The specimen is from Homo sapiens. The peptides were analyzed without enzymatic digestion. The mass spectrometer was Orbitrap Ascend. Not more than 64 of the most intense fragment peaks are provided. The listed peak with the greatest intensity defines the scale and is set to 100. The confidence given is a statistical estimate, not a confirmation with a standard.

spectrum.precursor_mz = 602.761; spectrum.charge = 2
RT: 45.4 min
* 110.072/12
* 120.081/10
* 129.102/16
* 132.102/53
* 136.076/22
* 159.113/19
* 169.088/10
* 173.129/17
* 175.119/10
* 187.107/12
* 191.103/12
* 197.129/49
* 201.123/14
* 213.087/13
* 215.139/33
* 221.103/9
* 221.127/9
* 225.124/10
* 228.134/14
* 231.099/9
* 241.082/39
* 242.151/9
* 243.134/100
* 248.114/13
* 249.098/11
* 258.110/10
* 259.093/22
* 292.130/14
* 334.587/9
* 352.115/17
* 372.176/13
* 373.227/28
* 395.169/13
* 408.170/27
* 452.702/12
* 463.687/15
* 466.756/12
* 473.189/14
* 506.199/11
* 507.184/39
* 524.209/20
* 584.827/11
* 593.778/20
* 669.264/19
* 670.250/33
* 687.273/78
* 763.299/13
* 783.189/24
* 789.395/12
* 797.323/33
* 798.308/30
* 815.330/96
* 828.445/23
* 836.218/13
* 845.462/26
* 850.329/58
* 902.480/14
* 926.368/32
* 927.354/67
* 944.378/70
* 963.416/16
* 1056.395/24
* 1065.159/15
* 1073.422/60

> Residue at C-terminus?
Leucine or isoleucine, i.e. L/I.

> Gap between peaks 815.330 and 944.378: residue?
Delta = 129.048; match: glutamate (E) (residue mass 129.043).

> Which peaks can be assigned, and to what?
132.102 -> y1 | 395.169 -> b3 | 524.209 -> b4 | 687.273 -> b5 | 815.330 -> b6 | 408.170 -> b6 2+ | 944.378 -> b7 | 1073.422 -> b8 | 243.134 -> y2-H2O | 372.176 -> y3-H2O | 248.114 -> b2-H2O | 249.098 -> b2-NH3 | 506.199 -> b4-H2O | 507.184 -> b4-NH3 | 669.264 -> b5-H2O | 670.250 -> b5-NH3 | 797.323 -> b6-H2O | 798.308 -> b6-NH3 | 926.368 -> b7-H2O | 927.354 -> b7-NH3 | 463.687 -> b7-H2O 2+ | 1056.395 -> b8-NH3 | 231.099 -> int. EE-CO | 241.082 -> int. EE-H2O | 258.110 -> int. QE | 259.093 -> int. EE | 292.130 -> int. YQ | 110.072 -> imm. H | 136.076 -> imm. Y

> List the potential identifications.
QHEEYQEEL (0.99)

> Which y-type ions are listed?
y1.

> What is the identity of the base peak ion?
Peak m/z 243.134 -> y2-H2O: the last 2 residues (EL), charge 1+ after loss of water.